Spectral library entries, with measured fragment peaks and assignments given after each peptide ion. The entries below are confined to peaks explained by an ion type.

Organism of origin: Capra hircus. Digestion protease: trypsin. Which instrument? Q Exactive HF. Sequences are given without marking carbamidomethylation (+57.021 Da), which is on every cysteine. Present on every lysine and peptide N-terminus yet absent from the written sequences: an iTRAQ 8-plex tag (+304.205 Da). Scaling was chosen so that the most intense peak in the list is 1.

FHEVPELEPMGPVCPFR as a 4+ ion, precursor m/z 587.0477
(963.46, 0.33) [y8]
(832.42, 0.76) [y7]
(817.45, 0.90) [b4]
(775.40, 0.39) [y6]
(718.37, 0.70) [b3]
(678.33, 0.40) [y5]
(579.27, 0.43) [y4]
(452.28, 0.40) [b1]
(409.23, 1.00) [b4++]
(359.70, 0.69) [b3++]
(340.18, 0.60) [PEL internal]
(227.10, 0.89) [PE internal]
(199.11, 0.32) [PE-CO internal]
(175.12, 0.53) [y1]
(110.07, 0.56) [H immonium]
(102.06, 0.70) [E immonium]
Conf.: 99%